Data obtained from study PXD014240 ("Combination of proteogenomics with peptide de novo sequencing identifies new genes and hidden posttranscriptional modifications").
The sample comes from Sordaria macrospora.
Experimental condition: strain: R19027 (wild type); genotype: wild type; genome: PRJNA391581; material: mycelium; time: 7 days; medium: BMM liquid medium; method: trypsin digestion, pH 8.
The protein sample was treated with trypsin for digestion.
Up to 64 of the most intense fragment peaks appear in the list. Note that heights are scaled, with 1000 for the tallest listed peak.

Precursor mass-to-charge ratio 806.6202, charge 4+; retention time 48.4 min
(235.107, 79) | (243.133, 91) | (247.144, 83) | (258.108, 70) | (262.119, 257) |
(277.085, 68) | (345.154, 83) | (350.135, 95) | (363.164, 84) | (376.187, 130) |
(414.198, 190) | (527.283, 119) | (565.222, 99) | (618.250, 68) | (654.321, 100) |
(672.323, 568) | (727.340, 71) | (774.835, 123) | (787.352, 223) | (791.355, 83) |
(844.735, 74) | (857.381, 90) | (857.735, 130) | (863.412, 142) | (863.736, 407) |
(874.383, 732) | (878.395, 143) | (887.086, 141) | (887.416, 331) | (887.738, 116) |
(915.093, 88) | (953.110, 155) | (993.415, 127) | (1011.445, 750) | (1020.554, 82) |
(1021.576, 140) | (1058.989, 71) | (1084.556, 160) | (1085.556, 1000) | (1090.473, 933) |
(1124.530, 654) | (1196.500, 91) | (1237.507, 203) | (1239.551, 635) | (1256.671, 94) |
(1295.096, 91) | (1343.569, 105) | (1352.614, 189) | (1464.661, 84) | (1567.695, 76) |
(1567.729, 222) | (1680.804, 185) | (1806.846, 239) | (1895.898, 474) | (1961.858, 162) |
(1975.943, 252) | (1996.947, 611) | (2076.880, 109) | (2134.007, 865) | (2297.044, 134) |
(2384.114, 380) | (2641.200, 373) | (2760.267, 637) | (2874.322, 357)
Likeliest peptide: SDFNTAGFSYHTSQLNTIDLHSDHC[Carbamidomethyl]TVR (almost certain)
Elemental formula: C137H203N41O48S | Calculated mass: 3222.4425 Da | Matched intensity: 62% | Bonds covered: 19 of 27 | Species: Sordaria macrospora | Observed mass: 3222.452 Da | Order taken from the database: S1-F3, G7-F8, S13-Q14, H24-R28
Annotated peaks:
(235.107, 79) "int. FS" | (243.133, 91) "?" | (247.144, 83) "?" | (258.108, 70) "?" | (262.119, 257) "int. FN" |
(277.085, 68) "?" | (345.154, 83) "int. FNT-H2O" | (350.135, 95) "b3" | (363.164, 84) "int. FNT" | (376.187, 130) "?" |
(414.198, 190) "?" | (527.283, 119) "?" | (565.222, 99) "b5" | (618.250, 68) "b6-H2O" | (654.321, 100) "y5-H2O" |
(672.323, 568) "y5" | (727.340, 71) "y12(2+)" | (774.835, 123) "?" | (787.352, 223) "y6" | (791.355, 83) "?" |
(844.735, 74) "?" | (857.381, 90) "?" | (857.735, 130) "?" | (863.412, 142) "y22(3+)" | (863.736, 407) "?" |
(874.383, 732) "y7" | (878.395, 143) "?" | (887.086, 141) "y23(3+)" | (887.416, 331) "y23(3+)+i" | (887.738, 116) "?" |
(915.093, 88) "?" | (953.110, 155) "?" | (993.415, 127) "y8-H2O" | (1011.445, 750) "y8" | (1020.554, 82) "?" |
(1021.576, 140) "?" | (1058.989, 71) "y18-NH3(2+)" | (1084.556, 160) "?" | (1085.556, 1000) "?" | (1090.473, 933) "?" |
(1124.530, 654) "y9" | (1196.500, 91) "?" | (1237.507, 203) "?" | (1239.551, 635) "y10" | (1256.671, 94) "?" |
(1295.096, 91) "?" | (1343.569, 105) "?" | (1352.614, 189) "y11" | (1464.661, 84) "?" | (1567.695, 76) "?" |
(1567.729, 222) "y13" | (1680.804, 185) "y14" | (1806.846, 239) "?" | (1895.898, 474) "y16" | (1961.858, 162) "?" |
(1975.943, 252) "?" | (1996.947, 611) "y17" | (2076.880, 109) "?" | (2134.007, 865) "y18" | (2297.044, 134) "y19" |
(2384.114, 380) "y20" | (2641.200, 373) "y23-H2O" | (2760.267, 637) "y24" | (2874.322, 357) "y25"